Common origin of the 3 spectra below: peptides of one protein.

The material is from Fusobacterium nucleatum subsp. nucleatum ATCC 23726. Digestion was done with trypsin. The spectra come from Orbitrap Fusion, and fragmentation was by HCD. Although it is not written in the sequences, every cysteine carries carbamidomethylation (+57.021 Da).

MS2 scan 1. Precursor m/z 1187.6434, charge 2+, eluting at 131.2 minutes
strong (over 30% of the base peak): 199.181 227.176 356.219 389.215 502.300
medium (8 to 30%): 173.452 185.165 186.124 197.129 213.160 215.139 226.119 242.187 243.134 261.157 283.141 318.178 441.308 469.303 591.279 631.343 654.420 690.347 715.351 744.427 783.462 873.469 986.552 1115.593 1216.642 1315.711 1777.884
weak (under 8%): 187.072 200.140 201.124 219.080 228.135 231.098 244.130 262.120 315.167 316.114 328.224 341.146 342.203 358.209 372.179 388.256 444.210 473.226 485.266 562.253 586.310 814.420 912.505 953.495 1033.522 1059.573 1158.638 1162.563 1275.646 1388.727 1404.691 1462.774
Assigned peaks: 261.157 is y2, 318.178 is y3, 389.215 is y4, 502.300 is y5, 631.343 is y6, 744.427 is y7, 873.469 is y8, 986.552 is y9, 1115.593 is y10, 1216.642 is y11, 1315.711 is y12, 1462.774 is y13, 1777.884 is y16, 953.495 is y17^2+, 227.176 is b2, 356.219 is b3, 469.303 is b4, 654.420 is b6, 783.462 is b7, 912.505 is b8, 1059.573 is b9, 1158.638 is b10, 1388.727 is b12, 244.130 is y2-NH3, 199.181 is a2, 328.224 is a3, 441.308 is a4, 186.124 is int KG, 187.072 is int GE, 201.124 is int VT, 215.139 is int LE-CO, 231.098 is int TE, 242.187 is int IK, 243.134 is int LE, 315.167 is int KGE, 316.114 is int GEE, 372.179 is int ELE, 444.210 is int KGEE, 473.226 is int TELE
Top hit: LLEIKGEEFVTELELEIAGNK
Probability correct: 0.99

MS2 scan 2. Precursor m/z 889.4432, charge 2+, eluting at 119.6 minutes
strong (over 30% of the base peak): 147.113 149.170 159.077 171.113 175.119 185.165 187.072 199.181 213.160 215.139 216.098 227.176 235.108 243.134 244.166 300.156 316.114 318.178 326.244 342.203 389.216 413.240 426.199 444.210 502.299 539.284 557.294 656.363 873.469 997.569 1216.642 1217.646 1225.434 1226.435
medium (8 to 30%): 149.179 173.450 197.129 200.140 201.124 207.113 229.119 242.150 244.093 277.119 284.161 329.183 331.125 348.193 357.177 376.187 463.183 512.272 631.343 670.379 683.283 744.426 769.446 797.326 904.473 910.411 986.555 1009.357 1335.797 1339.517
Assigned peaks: 147.113 is y1, 318.178 is y3, 389.216 is y4, 502.299 is y5, 631.343 is y6, 744.426 is y7, 873.469 is y8, 986.555 is y9, 1216.642 is y11, 187.072 is b2, 316.114 is b3, 463.183 is b4, 159.077 is a2, 242.150 is int IAG, 348.193 is int FVT, 376.187 is int EFV, 1217.646 is y11 isotope
Top hit: GEEFVTELELEIAGNK
Probability correct: 0.99

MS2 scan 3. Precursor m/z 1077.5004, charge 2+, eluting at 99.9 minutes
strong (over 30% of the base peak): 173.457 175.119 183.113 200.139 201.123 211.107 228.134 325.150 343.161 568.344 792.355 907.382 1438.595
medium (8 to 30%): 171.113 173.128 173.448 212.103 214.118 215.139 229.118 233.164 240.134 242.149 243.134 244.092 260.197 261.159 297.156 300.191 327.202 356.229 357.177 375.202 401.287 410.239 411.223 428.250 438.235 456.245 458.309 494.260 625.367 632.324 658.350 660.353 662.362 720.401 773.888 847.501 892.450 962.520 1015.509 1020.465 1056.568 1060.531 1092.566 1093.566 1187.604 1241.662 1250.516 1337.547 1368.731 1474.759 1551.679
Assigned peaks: 260.197 is y2, 632.324 is y5, 792.355 is y6, 907.382 is y7, 1020.465 is y8, 1250.516 is y10, 1337.547 is y11, 1438.595 is y12, 1551.679 is y13, 229.118 is b2, 343.161 is b3, 456.245 is b4, 211.107 is b2-H2O, 325.150 is b3-H2O, 438.235 is b4-H2O, 201.123 is a2, 428.250 is a4, 200.139 is int NI-CO, 214.118 is int VN, 215.139 is int LT, 228.134 is int NI, 233.164 is int IF-CO, 243.134 is int EL, 244.092 is int NE, 261.159 is int IF, 327.202 is int VNI, 375.202 is int NIF
Top hit: EVNIFLTSDDLDCNEELK
Probability correct: 0.99

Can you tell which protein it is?
Pyridine nucleotide-disulfide oxidoreductase (trxB2, D5RD10).

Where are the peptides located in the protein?
EVNIFLTSDDLDCNEELK (169-186), LLEIKGEEFVTELELEIAGNK (203-223), GEEFVTELELEIAGNK (208-223).

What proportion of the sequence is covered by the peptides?
Coverage: 39 of 307 residues, 13%.